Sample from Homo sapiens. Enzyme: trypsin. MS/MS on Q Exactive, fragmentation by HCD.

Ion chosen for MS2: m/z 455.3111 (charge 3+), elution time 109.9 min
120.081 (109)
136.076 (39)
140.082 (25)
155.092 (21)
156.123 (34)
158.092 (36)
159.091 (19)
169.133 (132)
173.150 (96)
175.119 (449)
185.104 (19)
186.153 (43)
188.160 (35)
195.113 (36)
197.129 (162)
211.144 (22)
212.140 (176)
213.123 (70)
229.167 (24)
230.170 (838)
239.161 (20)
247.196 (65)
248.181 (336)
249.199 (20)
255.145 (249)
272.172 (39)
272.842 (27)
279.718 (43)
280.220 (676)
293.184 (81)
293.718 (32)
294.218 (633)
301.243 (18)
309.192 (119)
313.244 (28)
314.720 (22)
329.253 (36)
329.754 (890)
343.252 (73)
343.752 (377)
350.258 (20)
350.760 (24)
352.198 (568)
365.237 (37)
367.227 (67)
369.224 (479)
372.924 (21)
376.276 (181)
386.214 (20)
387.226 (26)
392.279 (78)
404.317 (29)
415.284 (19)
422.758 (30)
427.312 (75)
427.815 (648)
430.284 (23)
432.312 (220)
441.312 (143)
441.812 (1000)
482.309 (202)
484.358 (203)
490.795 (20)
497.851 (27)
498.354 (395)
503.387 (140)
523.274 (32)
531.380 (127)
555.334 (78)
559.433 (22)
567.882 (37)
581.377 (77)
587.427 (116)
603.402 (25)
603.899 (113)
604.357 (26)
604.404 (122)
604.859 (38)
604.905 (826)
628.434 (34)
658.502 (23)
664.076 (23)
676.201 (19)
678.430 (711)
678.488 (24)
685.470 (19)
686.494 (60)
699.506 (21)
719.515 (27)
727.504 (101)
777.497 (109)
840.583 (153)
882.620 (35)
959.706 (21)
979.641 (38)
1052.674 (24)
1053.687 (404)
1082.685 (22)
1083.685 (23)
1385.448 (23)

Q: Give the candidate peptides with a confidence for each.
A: {"[TMT6plex]-K[TMT6plex]VPVIPPR": 0.99}

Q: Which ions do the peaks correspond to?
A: y1+ = 175.119, y2+ = 272.172, y3+ = 369.224, y4+ = 482.309, y5+ = 581.377, y6+ = 678.430, y7+ = 777.497, b1+ = 587.427, b1++ = 294.218, b2+ = 686.494, b2++ = 343.752, b3++ = 392.279, b4+ = 882.620, b4++ = 441.812, b5++ = 498.354, y1-NH3+ = 158.092, y2-NH3+ = 255.145, y3-NH3+ = 352.198, a1+ = 559.433, a2+ = 658.502, intact tag = 230.170

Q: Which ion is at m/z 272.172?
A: The annotation at m/z 272.172 is y2+, which stands for the last 2 residues (PR), charge 1+.

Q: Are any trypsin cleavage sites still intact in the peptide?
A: Missed after K1; count 1.

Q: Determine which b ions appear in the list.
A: b1, b2, b3, b4 and b5.

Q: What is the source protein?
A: Prolargin (PRELP, P51888), residues 96 to 103.